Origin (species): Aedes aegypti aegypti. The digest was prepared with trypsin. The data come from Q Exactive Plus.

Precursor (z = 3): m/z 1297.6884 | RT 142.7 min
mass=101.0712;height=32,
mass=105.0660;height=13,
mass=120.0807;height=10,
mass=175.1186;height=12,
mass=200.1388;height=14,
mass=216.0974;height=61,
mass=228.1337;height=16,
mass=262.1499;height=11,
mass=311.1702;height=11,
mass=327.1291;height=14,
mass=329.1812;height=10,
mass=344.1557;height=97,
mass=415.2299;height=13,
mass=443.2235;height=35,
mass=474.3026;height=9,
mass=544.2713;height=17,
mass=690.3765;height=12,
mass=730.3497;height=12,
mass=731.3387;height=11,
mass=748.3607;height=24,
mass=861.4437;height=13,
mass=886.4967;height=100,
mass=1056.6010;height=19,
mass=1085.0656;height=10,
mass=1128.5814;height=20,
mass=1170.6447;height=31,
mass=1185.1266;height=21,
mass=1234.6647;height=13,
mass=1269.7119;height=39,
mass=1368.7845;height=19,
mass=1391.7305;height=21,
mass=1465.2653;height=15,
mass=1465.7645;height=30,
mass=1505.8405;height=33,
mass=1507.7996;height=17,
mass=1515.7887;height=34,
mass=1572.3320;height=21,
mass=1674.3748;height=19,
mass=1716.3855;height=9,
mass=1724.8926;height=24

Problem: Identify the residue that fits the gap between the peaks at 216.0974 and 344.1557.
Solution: The interval measures 128.0583 and matches glutamine (Q), residue mass 128.0586.

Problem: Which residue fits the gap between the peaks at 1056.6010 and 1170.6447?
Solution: Spacing 114.0437 -> asparagine (N), residue mass 114.0429.

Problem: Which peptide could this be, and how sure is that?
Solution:
- SQQVTGFITFSNLVLSGEYNTVHVVNGIPVSEIVSR | 0.90

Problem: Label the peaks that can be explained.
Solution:
imm(Q): 101.0712
imm(F): 120.0807
y1: 175.1186
int. QV-CO: 200.1388
b2: 216.0974
int. QV: 228.1337
y2: 262.1499
int. QVT-H2O: 311.1702
b3-NH3: 327.1291
int. QVT: 329.1812
b3: 344.1557
a4: 415.2299
b4: 443.2235
y4: 474.3026
b5: 544.2713
y6: 690.3765
b7-H2O: 730.3497
b7-NH3: 731.3387
b7: 748.3607
b8: 861.4437
y8: 886.4967
y10: 1056.6010
y20++: 1085.0656
y21++: 1128.5814
y11: 1170.6447
y22++: 1185.1266
y23++: 1234.6647
y12: 1269.7119
y13: 1368.7845
y26++: 1391.7305
y27++: 1465.2653
y27++ 13C: 1465.7645
y14: 1505.8405
y28++: 1515.7887
y29++: 1572.3320
y31++: 1674.3748
y32-NH3++: 1716.3855
y32++: 1724.8926